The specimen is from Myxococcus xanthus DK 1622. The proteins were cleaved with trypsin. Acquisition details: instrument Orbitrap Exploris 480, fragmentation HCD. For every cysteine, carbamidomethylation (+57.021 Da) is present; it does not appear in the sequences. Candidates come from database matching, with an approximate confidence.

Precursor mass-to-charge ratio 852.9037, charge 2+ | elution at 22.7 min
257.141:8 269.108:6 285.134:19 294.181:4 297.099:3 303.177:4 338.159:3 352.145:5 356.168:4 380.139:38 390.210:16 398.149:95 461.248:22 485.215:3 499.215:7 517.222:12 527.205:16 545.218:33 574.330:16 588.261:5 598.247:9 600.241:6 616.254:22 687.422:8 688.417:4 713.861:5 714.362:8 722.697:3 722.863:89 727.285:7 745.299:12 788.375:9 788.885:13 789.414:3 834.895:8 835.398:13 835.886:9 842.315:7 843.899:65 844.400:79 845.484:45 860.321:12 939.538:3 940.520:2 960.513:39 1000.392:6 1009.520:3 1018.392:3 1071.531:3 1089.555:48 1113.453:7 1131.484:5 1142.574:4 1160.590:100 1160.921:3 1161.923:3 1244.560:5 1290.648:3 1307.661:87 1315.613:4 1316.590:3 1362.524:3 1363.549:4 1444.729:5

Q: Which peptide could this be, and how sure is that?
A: EMHFAEDGTLLASQR
Match probability: 0.99

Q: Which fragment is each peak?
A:
ion	m/z
internal-HF-CO	257.141
internal-MH	269.108
internal-HF	285.134
y2+	303.177
b3-H2O+	380.139
y3+	390.210
b3+	398.149
y4+	461.248
internal-HFAE	485.215
a4+	517.222
b4-H2O+	527.205
b4+	545.218
y5+	574.330
a5+	588.261
b5-H2O+	598.247
b5+	616.254
y6+	687.422
y13-H2O++	713.861
y13-H2O++ isotope	714.362
y13++	722.863
b6-H2O+	727.285
b6+	745.299
y14++	788.375
b7-H2O+	842.315
precursor-H2O++	843.899
precursor-NH3++	844.400
y8+	845.484
b7+	860.321
y9+	960.513
b9-H2O+	1000.392
b9+	1018.392
y10+	1089.555
b10+	1131.484
y11-H2O+	1142.574
y11+	1160.590
b11+	1244.560
y12+	1307.661
y13+	1444.729

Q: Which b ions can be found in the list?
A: b3, b4, b5, b6, b7, b9, b10 and b11.

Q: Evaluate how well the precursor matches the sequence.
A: With a calculated m/z of 852.9041, the error comes to -0.5 ppm.

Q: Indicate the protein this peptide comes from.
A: histidine kinase (MXAN_0612, Q1DEP3), residues 212 to 226.

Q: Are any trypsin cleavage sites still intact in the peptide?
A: None were missed.